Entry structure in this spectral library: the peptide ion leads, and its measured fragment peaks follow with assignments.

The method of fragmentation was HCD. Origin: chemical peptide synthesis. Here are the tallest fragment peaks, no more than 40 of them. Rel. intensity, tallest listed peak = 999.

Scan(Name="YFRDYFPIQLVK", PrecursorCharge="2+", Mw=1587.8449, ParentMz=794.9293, peak_list=[
    (129.10, 166, "y1-H2O"),
    (130.09, 120, "y1-NH3"),
    (136.08, 45, "imm. Y"),
    (147.11, 466, "y1"),
    (228.17, 65, "y2-H2O"),
    (242.15, 50, "IQ internal"),
    (246.18, 471, "y2"),
    (339.20, 181, "PIQ internal"),
    (359.26, 286, "y3"),
    (359.83, 44),
    (452.29, 45, "PIQL internal"),
    (467.24, 73, "b3"),
    (470.29, 47, "y4-NH3"),
    (485.25, 81),
    (487.32, 167, "y4"),
    (495.23, 209, "b7²⁺"),
    (537.77, 47),
    (551.77, 157, "b8²⁺"),
    (560.28, 70),
    (582.27, 111, "b4"),
    (598.81, 57),
    (601.80, 91),
    (615.80, 999, "b9²⁺"),
    (658.35, 115),
    (663.83, 47, "b10-NH3²⁺"),
    (672.34, 661, "b10²⁺"),
    (697.46, 287, "y6"),
    (721.88, 152, "b11²⁺"),
    (745.33, 59, "b5"),
    (777.41, 67),
    (785.93, 58, "p-H2O²⁺"),
    (786.42, 209, "p-NH3²⁺"),
    (844.53, 63, "y7"),
    (892.40, 437, "b6"),
    (1007.59, 59, "y8"),
    (1102.54, 268, "b8"),
    (1230.59, 310, "b9"),
    (1315.68, 48, "a10"),
    (1343.68, 256, "b10"),
    (1442.75, 249, "b11")
])
Match confidence: 99%

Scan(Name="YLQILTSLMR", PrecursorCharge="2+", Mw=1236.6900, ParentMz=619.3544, peak_list=[
    (101.07, 364, "imm. Q"),
    (120.08, 840),
    (129.10, 286),
    (136.08, 999, "imm. Y"),
    (147.11, 239),
    (157.13, 181),
    (173.13, 294),
    (175.12, 455, "y1"),
    (185.13, 403),
    (197.13, 433),
    (199.18, 356, "IL-CO internal"),
    (200.14, 178),
    (227.17, 332, "IL internal"),
    (228.13, 240),
    (233.17, 233),
    (242.15, 229, "LQ internal"),
    (243.12, 649),
    (249.16, 796, "a2"),
    (261.16, 275),
    (276.14, 252),
    (277.15, 351, "b2"),
    (304.17, 317, "y5²⁺"),
    (310.21, 266),
    (313.22, 245),
    (341.22, 272),
    (347.21, 250),
    (375.20, 346),
    (393.25, 237),
    (395.80, 177),
    (405.22, 203, "b3"),
    (460.29, 191),
    (506.28, 340, "y4"),
    (599.45, 178),
    (607.32, 745, "y5"),
    (720.41, 840, "y6"),
    (721.40, 255),
    (833.50, 685, "y7"),
    (944.51, 352, "y8-NH3"),
    (961.55, 560, "y8"),
    (962.54, 256)
])
Match confidence: 99%